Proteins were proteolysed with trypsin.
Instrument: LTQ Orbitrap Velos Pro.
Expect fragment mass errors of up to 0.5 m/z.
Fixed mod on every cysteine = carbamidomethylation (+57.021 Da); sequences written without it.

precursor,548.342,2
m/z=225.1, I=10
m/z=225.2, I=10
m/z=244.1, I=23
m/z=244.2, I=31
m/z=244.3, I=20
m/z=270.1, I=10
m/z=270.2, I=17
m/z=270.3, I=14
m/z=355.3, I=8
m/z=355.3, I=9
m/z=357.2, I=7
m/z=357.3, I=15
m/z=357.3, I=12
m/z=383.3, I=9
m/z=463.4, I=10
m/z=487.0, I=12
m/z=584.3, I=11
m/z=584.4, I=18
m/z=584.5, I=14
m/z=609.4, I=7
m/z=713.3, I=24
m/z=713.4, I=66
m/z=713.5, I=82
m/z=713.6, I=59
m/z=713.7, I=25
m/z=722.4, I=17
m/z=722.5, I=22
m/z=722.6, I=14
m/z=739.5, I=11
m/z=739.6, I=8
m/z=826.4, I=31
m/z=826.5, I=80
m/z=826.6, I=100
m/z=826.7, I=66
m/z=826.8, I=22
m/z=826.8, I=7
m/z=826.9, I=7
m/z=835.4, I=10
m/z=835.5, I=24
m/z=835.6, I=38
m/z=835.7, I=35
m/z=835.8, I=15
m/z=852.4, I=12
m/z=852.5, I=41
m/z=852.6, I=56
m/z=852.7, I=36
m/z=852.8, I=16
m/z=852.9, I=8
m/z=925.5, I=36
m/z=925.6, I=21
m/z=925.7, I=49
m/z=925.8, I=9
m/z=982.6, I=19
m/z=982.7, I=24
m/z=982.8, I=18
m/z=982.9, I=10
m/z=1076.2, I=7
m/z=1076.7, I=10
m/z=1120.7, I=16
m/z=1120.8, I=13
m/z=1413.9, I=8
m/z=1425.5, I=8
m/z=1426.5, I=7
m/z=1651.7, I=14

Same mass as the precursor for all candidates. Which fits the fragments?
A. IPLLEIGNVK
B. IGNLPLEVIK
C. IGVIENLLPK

Answer: C (IGVIENLLPK). The number of matched b and y ions is 1 for A, 3 for B and 13 for C.

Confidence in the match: firm
Peak assignments: 244.2 is y(2); 357.3 is y(3); 584.4 is y(5); 713.5 is y(6); 826.6 is y(7); 925.7 is y(8); 463.4 is y(8)²⁺; 982.7 is y(9); 270.2 is b(3); 383.3 is b(4); 739.5 is b(7); 852.6 is b(8); 609.4 is b(6)-NH3; 722.5 is b(7)-NH3; 835.6 is b(8)-NH3; 355.3 is a(4)